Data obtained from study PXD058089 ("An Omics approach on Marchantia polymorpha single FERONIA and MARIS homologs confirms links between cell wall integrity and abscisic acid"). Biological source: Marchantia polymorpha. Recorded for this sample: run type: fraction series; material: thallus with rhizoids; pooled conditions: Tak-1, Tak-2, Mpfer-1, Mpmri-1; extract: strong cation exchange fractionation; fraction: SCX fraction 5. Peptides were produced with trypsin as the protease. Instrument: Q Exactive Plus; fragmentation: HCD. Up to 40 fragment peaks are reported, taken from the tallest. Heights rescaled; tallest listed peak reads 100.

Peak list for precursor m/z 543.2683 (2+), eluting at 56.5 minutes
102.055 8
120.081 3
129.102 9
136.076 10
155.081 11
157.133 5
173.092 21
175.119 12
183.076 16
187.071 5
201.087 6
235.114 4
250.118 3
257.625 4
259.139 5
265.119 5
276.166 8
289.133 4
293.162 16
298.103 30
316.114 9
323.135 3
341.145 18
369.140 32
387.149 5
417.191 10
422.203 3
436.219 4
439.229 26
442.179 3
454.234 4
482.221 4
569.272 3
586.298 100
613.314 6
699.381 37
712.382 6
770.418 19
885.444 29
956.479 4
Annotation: y(4) (586.298), y(5) (699.381), b(4)-H2O (369.140), b(3)-H2O (298.103), y(7) (885.444), y(3) (439.229), a(2) (173.092), y(6) (770.418), b(2)-H2O (183.076), y(1) (175.119), imm(Y) (136.076), b(3) (316.114), a(1) (102.055), y(2) (276.166), b(2) (201.087), b(4) (387.149), internal-AD (187.071), internal-YT (265.119), y(2)-NH3 (259.139), y(8) (956.479), b(5)-H2O (482.221), y(4)-NH3 (569.272), y(3)-NH3 (422.203), imm(F) (120.081)
Suggested sequence: EADAIFYTR, 99%
Mods: none
Calculated mass: 1084.5189 Da
Precursor error: +2.9 ppm
Share of listed intensity explained: 79%